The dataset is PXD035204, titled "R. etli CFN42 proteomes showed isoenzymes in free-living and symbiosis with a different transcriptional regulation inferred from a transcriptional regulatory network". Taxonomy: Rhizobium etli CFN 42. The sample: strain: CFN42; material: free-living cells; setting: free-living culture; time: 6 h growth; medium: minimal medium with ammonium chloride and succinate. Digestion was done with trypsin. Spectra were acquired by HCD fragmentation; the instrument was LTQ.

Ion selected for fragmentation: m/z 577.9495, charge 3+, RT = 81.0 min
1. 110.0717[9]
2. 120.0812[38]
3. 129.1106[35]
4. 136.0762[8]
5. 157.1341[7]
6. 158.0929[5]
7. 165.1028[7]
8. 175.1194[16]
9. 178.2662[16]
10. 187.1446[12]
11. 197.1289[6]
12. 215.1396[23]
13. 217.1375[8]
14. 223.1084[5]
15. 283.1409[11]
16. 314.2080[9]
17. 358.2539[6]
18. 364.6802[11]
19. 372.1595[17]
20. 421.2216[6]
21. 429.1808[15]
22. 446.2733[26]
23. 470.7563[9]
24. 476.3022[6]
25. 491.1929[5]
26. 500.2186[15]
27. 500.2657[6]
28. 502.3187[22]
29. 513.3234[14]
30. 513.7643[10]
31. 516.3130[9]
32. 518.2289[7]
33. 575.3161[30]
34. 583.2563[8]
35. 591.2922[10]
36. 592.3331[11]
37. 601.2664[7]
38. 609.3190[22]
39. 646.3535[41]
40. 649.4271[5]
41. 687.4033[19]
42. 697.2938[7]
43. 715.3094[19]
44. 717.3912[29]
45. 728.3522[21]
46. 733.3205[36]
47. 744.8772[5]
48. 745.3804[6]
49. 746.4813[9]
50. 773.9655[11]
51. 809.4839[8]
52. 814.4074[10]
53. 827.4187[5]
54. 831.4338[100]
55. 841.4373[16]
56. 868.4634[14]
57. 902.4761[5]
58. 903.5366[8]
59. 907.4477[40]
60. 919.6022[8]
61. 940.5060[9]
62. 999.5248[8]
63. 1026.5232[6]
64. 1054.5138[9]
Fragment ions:
| m/z | ion |
|---|---|
| 158.09 | y1-17 |
| 175.12 | y1 |
| 215.14 | a2 |
| 283.14 | NPA internal |
| 372.16 | b3-18 |
| 429.18 | b4-18 |
| 446.27 | y4 |
| 500.22 | b5-18 |
| 500.27 | y10^2 |
| 518.23 | b5 |
| 575.32 | y5 |
| 601.27 | b6-18 |
| 646.35 | y6 |
| 715.31 | b7-18 |
| 717.39 | y7 |
| 733.32 | b7 |
| 814.41 | y8-17 |
| 831.43 | y8 |
| 902.48 | y9 |
| 999.52 | y10 |
What it could be:
#1 EIM[Oxidation]GATNPANAAEGTIR, probability 99%
Formula: C70H118N22O27S; Theoretical neutral mass: 1730.8257 Da; Precursor error: +0.5 ppm; Cleavages seen: 9 of 16; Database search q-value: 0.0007; Protein's organism: Rhizobium etli; Precursor neutral mass: 1730.827 Da